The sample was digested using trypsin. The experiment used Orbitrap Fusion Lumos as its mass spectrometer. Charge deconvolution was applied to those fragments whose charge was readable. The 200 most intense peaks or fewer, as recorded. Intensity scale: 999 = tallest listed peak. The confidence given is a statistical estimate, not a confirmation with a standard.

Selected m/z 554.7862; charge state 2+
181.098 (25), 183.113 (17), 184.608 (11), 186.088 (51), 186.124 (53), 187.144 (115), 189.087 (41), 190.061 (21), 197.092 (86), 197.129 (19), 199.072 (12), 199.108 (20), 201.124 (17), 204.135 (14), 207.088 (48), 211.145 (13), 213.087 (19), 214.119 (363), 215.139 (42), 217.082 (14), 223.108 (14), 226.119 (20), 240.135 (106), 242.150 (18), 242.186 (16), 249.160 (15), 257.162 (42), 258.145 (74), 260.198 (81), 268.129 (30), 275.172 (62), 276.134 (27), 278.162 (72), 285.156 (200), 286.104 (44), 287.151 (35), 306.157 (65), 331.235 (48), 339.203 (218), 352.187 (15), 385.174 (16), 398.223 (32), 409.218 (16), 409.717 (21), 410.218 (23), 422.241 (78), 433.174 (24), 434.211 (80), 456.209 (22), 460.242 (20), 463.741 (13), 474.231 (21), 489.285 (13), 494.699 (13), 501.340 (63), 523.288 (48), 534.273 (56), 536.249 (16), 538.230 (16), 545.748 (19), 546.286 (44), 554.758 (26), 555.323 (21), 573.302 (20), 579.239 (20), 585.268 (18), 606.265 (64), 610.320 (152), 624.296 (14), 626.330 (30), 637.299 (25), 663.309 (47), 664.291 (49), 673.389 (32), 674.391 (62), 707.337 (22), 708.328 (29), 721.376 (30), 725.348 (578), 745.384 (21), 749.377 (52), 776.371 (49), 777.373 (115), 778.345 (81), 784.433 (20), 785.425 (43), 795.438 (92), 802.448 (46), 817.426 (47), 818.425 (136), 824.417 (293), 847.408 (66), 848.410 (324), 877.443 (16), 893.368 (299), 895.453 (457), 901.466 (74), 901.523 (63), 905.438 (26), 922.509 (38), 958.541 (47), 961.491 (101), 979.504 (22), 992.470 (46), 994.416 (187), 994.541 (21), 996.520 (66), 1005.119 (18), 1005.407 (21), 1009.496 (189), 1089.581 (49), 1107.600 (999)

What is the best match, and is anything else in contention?
- VNAVDSTFQK: 99%

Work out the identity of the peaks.
- 186.124: a2
- 197.092: b2-17
- 214.119: b2
- 257.162: a3
- 258.145: y2-17
- 268.129: b3-17
- 275.172: y2
- 285.156: b3
- 422.241: y3
- 523.288: y4
- 610.320: y5
- 707.337: y6-18
- 708.328: y6-17
- 725.348: y6
- 824.417: y7
- 877.443: y8-18
- 895.453: y8
- 992.470: y9-17
- 1009.496: y9

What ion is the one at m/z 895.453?
m/z 895.453 is identified as y8, representing the last 8 residues (AVDSTFQK), charge 1+.